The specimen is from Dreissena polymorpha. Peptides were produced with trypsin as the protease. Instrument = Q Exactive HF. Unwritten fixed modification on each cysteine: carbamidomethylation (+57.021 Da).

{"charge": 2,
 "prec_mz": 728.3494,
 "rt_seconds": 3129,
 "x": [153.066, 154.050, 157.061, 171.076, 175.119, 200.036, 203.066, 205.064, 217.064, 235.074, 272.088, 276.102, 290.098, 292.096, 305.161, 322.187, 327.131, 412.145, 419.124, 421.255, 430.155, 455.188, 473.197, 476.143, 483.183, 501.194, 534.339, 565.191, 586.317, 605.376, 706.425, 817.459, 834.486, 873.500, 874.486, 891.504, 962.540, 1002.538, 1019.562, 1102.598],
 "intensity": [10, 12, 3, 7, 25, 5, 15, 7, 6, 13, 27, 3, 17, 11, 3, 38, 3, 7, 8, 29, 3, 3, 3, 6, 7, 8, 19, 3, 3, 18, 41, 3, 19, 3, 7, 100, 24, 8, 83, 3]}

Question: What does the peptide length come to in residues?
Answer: Length: 14 residues.

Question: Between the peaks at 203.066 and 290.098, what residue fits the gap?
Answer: The residue matching the gap of 87.032 is serine (S), residue mass 87.032.

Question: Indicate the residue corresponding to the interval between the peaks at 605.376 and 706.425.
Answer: It works out to 101.049, which fits threonine (T) (residue mass 101.048).

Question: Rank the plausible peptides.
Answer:
- SDSM[Oxidation]GAGQTALVFR: firm, 99%

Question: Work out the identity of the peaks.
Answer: 175.119 [y1] | 203.066 [b2] | 205.064 [int. M[Oxidation]G] | 217.064 [int. SM[Oxidation]-H2O] | 235.074 [int. SM[Oxidation]] | 272.088 [b3-H2O] | 276.102 [int. M[Oxidation]GA] | 290.098 [b3] | 292.096 [int. SM[Oxidation]G] | 305.161 [y2-NH3] | 322.187 [y2] | 419.124 [b4-H2O] | 421.255 [y3] | 430.155 [b5-CH4SO] | 476.143 [b5-H2O] | 501.194 [b6-CH4SO] | 534.339 [y4] | 565.191 [b6] | 605.376 [y5] | 706.425 [y6] | 817.459 [y7-NH3] | 834.486 [y7] | 873.500 [y8-H2O] | 874.486 [y8-NH3] | 891.504 [y8] | 962.540 [y9] | 1002.538 [y10-NH3] | 1019.562 [y10] | 1102.598 [y11-CH4SO]